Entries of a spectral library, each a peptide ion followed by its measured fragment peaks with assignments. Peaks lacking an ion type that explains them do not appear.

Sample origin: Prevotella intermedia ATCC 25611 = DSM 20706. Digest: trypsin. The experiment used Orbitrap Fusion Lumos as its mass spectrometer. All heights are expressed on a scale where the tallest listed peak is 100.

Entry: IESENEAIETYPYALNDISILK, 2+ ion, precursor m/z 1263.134
129.102 [11] y1-H2O
136.075 [9] immonium Y
147.112 [11] y1
199.071 [8] int ES-H2O
215.139 [11] a2
217.082 [12] int ES
226.082 [11] int EN-H2O
243.134 [24] b2
244.092 [34] int EN
260.197 [14] y2
261.122 [8] int YP
297.119 [8] int NEA-H2O
313.115 [10] int SEN-H2O
315.130 [41] int NEA
330.165 [9] b3
331.125 [13] int SEN
332.160 [25] int PYA
343.161 [9] int LND
428.214 [8] int NEAI
445.245 [17] int PYAL
460.168 [20] int ESEN
460.313 [28] y4
556.226 [8] b5-NH3
559.288 [9] int PYALN
573.398 [25] y5
674.315 [46] int PYALND
685.273 [11] b6-NH3
688.424 [14] y6
702.294 [11] b6
755.322 [9] b7-H2O
756.308 [16] b7-NH3
773.332 [24] b7
802.466 [27] y7
915.552 [22] y8
986.588 [21] y9
1246.703 [100] y11
1409.764 [29] y12
1510.815 [19] y13
1639.855 [29] y14
1752.938 [13] y15
1753.947 [15] y15 iso1
1823.968 [12] y16
Est. probability: 0.99

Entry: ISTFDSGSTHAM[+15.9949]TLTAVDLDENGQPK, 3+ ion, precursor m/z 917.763
110.071 [52] immonium H
120.081 [27] immonium F
129.102 [100] y1-H2O
130.086 [21] y1-NH3
147.113 [40] y1
173.128 [30] a2
183.112 [16] b2-H2O
201.123 [38] b2
226.154 [15] y2-H2O
244.166 [59] y2
284.161 [54] b3-H2O
429.247 [19] y4
543.292 [15] y5
672.330 [22] y6
787.358 [32] y7
1015.472 [66] y9
1114.539 [35] y10
1185.576 [36] y11
1269.596 [15] y12-NH3
1286.624 [25] y12
1287.623 [30] y12 iso1
Est. probability: 0.99